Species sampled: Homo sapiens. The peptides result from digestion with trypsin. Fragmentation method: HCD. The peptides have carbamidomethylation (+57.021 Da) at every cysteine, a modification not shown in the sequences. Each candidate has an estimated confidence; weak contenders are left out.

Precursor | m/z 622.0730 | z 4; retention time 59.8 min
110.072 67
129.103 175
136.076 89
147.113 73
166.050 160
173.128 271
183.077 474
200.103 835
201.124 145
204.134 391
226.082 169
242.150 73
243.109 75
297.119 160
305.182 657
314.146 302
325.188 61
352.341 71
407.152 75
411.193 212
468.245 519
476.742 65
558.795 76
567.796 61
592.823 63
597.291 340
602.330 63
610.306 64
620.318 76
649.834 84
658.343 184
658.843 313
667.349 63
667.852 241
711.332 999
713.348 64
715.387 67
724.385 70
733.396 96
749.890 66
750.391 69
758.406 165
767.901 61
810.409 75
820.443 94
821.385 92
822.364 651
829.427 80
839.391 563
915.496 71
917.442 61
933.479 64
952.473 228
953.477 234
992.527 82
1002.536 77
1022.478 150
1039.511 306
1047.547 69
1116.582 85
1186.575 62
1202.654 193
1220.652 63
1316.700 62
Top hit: AQNPLGSQHISLSLSLQNEYTGK [confident]
Modifications: none
Error: +0.8 ppm
Explained intensity: 80%
Bonds covered: 14 of 22
Protein: Sialic acid-binding Ig-like lectin 12 (SIGLEC12, Q96PQ1)
Residues: 448-470
Taxon: Homo sapiens
Measured neutral mass: 2484.263 Da
Peak annotations:
110.072 67 imm(H)
129.103 175 y1-H2O
136.076 89 imm(Y)
147.113 73 y1
166.050 160 ?
173.128 271 internal-IS-CO
183.077 474 b2-NH3
200.103 835 b2
201.124 145 internal-IS
204.134 391 y2
226.082 169 ?
242.150 73 internal-LQ
243.109 75 internal-QN
297.119 160 b3-NH3
305.182 657 y3
314.146 302 b3
325.188 61 internal-NPL
352.341 71 ?
407.152 75 ?
411.193 212 b4
468.245 519 y4
476.742 65 y8(2+)
558.795 76 ?
567.796 61 y10-H2O(2+)
592.823 63 ?
597.291 340 y5
602.330 63 ?
610.306 64 ?
620.318 76 y11(2+)
649.834 84 ?
658.343 184 b13-H2O(2+)
658.843 313 b13-NH3(2+)
667.349 63 b13(2+)
667.852 241 y12-H2O(2+)
711.332 999 y6
713.348 64 ?
715.387 67 b14-NH3(2+)
724.385 70 ?
733.396 96 ?
749.890 66 ?
750.391 69 ?
758.406 165 b15-H2O(2+)
767.901 61 y14-H2O(2+)
810.409 75 ?
820.443 94 ?
821.385 92 y7-H2O
822.364 651 y7-NH3
829.427 80 ?
839.391 563 y7
915.496 71 ?
917.442 61 ?
933.479 64 ?
952.473 228 y8
953.477 234 y8 iso1
992.527 82 ?
1002.536 77 ?
1022.478 150 y9-NH3
1039.511 306 y9
1047.547 69 ?
1116.582 85 ?
1186.575 62 ?
1202.654 193 ?
1220.652 63 ?
1316.700 62 ?